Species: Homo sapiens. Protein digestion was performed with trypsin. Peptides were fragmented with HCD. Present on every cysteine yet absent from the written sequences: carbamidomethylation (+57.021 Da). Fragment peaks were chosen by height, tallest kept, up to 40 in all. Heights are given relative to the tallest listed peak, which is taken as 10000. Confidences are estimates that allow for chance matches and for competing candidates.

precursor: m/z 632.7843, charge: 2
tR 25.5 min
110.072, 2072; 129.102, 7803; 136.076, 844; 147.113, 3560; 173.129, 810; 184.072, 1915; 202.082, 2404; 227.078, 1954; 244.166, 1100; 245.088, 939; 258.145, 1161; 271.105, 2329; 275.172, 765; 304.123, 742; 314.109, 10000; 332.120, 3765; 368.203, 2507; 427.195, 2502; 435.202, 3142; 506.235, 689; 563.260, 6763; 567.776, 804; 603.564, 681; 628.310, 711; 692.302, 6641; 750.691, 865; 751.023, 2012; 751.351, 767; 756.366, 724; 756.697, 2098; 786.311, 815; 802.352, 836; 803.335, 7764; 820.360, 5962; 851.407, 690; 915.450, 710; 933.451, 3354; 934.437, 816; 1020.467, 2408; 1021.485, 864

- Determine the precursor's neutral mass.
  Neutral mass: 1263.554 Da; formula: (m/z − 1.00728) × 2.

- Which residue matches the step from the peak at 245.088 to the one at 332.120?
  Observed difference: 87.032. Matching residue: serine (S). Residue mass: 87.032.

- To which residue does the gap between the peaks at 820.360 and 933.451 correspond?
  Between the peaks lies a gap of 113.091, matching leucine or isoleucine (L/I), for which the residue mass is 113.084.

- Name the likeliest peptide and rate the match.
  (carb)-SNSLQEGACQK, confident, 99%

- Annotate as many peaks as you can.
  147.11 y1, 275.17 y2, 435.20 y3, 506.24 y4, 563.26 y5, 692.30 y6, 820.36 y7, 933.45 y8, 1020.47 y9, 245.09 b2, 332.12 b3, 129.10 y1-H2O, 258.15 y2-NH3, 802.35 y7-H2O, 803.34 y7-NH3, 227.08 b2-H2O, 314.11 b3-H2O, 427.20 b4-H2O, 304.12 a3, 184.07 internal NS-H2O, 202.08 internal NS

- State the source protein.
  DNA cross-link repair 1A protein (DCLRE1A, Q6PJP8), residues 641 to 651.

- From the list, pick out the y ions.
  y1, y2, y3, y4, y5, y6, y7, y8 and y9.

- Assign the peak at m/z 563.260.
  The ion y5 gives the peak at m/z 563.260; it corresponds to the last 5 residues (GACQK), charge 1+.